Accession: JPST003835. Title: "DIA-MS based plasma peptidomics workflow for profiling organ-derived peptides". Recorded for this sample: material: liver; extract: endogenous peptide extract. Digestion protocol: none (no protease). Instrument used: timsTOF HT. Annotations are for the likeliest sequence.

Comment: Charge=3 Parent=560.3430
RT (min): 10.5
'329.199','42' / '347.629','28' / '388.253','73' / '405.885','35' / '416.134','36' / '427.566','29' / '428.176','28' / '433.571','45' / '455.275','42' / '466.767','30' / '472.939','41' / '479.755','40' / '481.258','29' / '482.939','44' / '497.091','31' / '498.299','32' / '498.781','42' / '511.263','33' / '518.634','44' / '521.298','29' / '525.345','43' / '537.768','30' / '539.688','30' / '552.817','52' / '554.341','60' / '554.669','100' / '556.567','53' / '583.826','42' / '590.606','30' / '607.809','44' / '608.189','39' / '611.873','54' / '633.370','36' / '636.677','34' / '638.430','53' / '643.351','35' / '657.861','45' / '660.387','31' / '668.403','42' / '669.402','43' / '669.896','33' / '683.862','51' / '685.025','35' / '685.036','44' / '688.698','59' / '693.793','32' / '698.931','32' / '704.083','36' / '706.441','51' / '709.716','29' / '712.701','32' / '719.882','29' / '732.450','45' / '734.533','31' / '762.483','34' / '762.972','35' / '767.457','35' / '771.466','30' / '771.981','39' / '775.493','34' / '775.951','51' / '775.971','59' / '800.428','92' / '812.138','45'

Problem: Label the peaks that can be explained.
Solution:
* 525.345 = y4
* 638.430 = y5
* 775.493 = y6
* 388.253 = y6++
* 668.403 = y11++
* 732.450 = y12++
* 775.971 = y13++
* 521.298 = b9++
* 762.483 = b13++
* 767.457 = y13-NH3++
* 633.370 = b11-NH3++
* 554.341 = p-H2O+++
* 554.669 = p-NH3+++

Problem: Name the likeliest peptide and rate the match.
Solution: KSKNGIYLHLKKLH, probability 99%

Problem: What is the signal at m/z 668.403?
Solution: That's y11++ at m/z 668.403, in other words the last 11 residues (NGIYLHLKKLH), charge 2+.